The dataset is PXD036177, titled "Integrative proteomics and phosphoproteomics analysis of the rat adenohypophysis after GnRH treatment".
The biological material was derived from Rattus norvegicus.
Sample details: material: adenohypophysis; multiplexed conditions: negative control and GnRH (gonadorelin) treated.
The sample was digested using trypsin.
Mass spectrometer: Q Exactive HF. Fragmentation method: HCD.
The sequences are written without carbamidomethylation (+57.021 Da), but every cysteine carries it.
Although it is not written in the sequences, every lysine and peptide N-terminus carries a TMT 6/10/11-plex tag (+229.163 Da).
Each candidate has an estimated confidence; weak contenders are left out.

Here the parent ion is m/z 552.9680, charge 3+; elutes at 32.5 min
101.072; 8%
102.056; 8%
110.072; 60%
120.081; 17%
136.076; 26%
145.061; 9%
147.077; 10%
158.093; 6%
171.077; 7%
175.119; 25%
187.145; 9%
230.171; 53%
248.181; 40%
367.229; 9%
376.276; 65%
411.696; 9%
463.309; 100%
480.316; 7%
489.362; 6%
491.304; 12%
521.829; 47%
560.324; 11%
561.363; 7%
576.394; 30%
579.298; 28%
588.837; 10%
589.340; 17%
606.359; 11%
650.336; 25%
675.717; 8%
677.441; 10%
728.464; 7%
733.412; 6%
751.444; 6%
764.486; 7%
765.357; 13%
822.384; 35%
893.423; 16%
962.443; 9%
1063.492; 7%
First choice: SFDAN[Deamidated]GASTLSK [99%]
Modified residues: deamidation on N5
Chemical formula: C66[13C]8H119N15[15N]2O25
Cleavages seen: 9 of 11
Protein: WW domain-containing adaptor with coiled-coil (Wac, A0ABZ3NNR9)
Protein positions: 279-290
Organism: Rattus norvegicus
Assignments:
| m/z | ion |
|---|---|
| 120.08 | immonium F |
| 230.17 | cleaved tag |
| 376.28 | y1 |
| 463.31 | y2 |
| 576.39 | y3 |
| 579.30 | b3 |
| 650.34 | b4 |
| 677.44 | y4 |
| 765.36 | b5 |
| 822.38 | b6 |
| 893.42 | b7 |
| 962.44 | b8-18 |
| 1063.49 | b9-18 |